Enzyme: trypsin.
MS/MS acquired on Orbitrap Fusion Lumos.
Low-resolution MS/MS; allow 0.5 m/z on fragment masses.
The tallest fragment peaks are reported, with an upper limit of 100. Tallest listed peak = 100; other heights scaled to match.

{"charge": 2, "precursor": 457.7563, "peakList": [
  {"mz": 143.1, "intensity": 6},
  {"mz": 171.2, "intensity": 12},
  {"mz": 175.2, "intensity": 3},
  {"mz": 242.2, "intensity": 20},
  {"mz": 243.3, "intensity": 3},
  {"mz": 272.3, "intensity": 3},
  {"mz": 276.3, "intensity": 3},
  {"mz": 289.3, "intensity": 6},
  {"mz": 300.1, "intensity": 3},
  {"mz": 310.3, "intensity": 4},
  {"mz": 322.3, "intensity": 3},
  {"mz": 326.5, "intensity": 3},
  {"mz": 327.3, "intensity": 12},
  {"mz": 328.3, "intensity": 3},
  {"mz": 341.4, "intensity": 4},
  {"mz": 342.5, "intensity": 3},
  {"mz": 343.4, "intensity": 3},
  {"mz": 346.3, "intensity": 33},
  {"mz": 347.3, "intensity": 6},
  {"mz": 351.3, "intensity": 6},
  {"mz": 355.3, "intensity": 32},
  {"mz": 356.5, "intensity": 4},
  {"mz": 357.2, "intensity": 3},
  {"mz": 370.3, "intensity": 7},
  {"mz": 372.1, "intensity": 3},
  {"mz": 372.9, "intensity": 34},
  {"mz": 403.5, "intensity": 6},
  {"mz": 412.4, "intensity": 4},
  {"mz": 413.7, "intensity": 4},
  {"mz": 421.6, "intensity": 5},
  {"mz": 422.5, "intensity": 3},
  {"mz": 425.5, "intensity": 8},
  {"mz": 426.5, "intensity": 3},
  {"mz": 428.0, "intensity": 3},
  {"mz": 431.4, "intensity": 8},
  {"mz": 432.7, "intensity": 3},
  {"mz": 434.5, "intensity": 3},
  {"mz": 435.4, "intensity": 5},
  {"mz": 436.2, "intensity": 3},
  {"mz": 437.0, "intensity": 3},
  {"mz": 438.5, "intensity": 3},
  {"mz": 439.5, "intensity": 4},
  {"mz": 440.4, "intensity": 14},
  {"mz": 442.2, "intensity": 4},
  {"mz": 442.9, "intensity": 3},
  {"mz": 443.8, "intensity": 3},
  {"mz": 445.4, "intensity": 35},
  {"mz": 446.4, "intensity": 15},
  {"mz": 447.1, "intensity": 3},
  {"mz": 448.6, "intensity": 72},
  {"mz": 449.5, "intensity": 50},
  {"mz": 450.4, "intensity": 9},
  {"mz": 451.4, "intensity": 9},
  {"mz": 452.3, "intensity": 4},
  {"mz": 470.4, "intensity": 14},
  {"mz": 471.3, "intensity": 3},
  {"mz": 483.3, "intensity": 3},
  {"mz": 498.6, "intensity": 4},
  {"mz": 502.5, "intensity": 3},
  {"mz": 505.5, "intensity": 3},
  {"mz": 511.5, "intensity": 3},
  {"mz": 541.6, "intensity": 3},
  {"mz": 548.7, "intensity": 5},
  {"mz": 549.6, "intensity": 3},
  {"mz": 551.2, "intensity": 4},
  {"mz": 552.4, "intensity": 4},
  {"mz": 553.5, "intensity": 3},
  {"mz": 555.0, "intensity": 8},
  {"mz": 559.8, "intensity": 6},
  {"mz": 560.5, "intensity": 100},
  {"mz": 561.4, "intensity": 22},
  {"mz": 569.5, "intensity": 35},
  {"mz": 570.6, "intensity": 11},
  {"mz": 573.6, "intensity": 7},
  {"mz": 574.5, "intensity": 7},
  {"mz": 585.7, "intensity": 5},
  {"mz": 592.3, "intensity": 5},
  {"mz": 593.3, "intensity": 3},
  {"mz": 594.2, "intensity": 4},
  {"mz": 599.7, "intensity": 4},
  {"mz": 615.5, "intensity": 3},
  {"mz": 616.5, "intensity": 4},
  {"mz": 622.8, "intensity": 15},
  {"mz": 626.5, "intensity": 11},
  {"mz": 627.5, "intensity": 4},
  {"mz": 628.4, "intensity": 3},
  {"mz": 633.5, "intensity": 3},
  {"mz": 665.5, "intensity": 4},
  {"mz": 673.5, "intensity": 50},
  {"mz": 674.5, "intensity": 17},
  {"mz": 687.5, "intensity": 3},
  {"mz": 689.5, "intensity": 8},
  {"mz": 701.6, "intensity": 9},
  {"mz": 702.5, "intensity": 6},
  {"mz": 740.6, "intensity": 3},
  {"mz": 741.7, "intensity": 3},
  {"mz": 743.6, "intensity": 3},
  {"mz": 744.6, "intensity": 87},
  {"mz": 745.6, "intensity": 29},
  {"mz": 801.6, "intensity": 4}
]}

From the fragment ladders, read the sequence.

The precursor has m/z 457.7563 and charge 2+, which gives a neutral mass of 913.498 Da.

From the C-terminus, the y series, with water plus one proton (19.018) as its origin:
y1 175.2: +156.2 = R
y2 289.3: +114.1 = N
y3 346.3: +57.0 = G
y4 445.4: +99.1 = V
y5 560.5: +115.1 = D
y6 673.5: +113.0 = L/I
y7 744.6: +71.1 = A
Gap from the last y ion to MH+: 169.9 = maybe A + V, or G + L/I; order not shown

Starting from a proton (1.007), the b series reads from the N-terminus:
b2 171.2: +170.2 = maybe A + V, or G + L/I; order not shown
b3 242.2: +71.0 = A
b4 355.3: +113.1 = L/I
b5 470.4: +115.1 = D
b6 569.5: +99.1 = V
b7 626.5: +57.0 = G
Difference between MH+ less water and the last b ion: 270.0 = maybe N + R; order not shown

The steps fix {170.2}ALDVGNR, where a mass stands for residues that they leave open. Read L as L or I.

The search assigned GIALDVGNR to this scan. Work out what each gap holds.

GI weighs 170.106, for the gap of 170.2.
Peptide mass: 913.498 Da (calculated).

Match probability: 99%
Fragment assignments:
- y1, 175.2
- y2, 289.3
- y3, 346.3
- y4, 445.4
- y5, 560.5
- y6, 673.5
- y7, 744.6
- y7^2+, 372.9
- b2, 171.2
- b3, 242.2
- b4, 355.3
- b5, 470.4
- b6, 569.5
- b7, 626.5
- prec-H2O^2+, 448.6
- b4 iso1, 356.5
- y4 iso1, 446.4
- b5 iso1, 471.3
- y5 iso1, 561.4
- b6 iso1, 570.6
- b7 iso1, 627.5
- y6 iso1, 674.5
- y7 iso1, 745.6